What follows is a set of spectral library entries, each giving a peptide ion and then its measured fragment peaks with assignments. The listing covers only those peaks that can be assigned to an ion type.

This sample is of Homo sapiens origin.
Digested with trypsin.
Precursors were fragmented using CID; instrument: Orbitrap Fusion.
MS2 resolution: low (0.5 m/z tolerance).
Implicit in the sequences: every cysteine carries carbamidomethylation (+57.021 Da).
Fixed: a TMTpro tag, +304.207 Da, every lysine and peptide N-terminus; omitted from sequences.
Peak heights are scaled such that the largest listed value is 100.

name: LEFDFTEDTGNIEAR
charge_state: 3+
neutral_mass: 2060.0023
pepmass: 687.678
m_z: [844.1, 584.9, 702.0, 659.3, 529.4, 875.4, 375.2, 675.5, 956.6, 809.5, 944.2, 908.6, 246.2, 760.4, 488.3, 810.3, 593.9, 602.4, 660.3, 618.0, 857.4, 876.5, 957.6, 553.3, 1004.6, 547.3, 986.5, 787.6, 544.2, 493.7, 651.4, 761.4]
abundance: [100, 51, 50, 41, 35, 28, 28, 26, 25, 25, 21, 20, 17, 16, 15, 15, 15, 15, 15, 13, 12, 12, 12, 11, 11, 11, 9, 8, 7, 7, 7, 6]
ann: ["b12²⁺", "b7-H2O²⁺", "b9²⁺", "y6", "b6²⁺ or b2-H2O", "y8", "y3", "y12-H2O²⁺", "b5", "b4", "b14²⁺", "b13²⁺", "y2", "y7", "y4", "b4 iso1", "b7²⁺", "y5", "y6 iso1", "y11-H2O²⁺", "y8-H2O", "y8 iso1", "b5 iso1", "y10²⁺", "y9", "b2", "y9-H2O", "b11²⁺", "y10-H2O²⁺", "y9-H2O²⁺", "b8²⁺", "y7 iso1"]
Match probability: 99%

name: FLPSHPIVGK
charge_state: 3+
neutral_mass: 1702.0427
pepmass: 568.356
m_z: [607.5, 598.6, 409.4, 549.1, 508.4, 817.6, 886.6, 443.8, 434.8, 608.4, 562.6, 451.4, 887.6, 749.5, 818.6, 509.4, 492.4, 626.9, 731.5, 478.0, 750.6, 868.6]
abundance: [100, 93, 81, 76, 72, 60, 58, 53, 44, 31, 30, 25, 24, 23, 21, 18, 15, 15, 12, 8, 8, 7]
ann: ["y3", "b8²⁺", "y5²⁺", "b7²⁺", "y2", "y5", "b5", "b5²⁺", "b5-H2O²⁺", "y3 iso1", "precursor-H2O³⁺", "y1", "b5 iso1", "b4", "y5 iso1", "y2 iso1", "b6²⁺", "b9²⁺ or y9²⁺", "b4-H2O", "y6²⁺", "b4 iso1", "b5-H2O"]
Match probability: 99%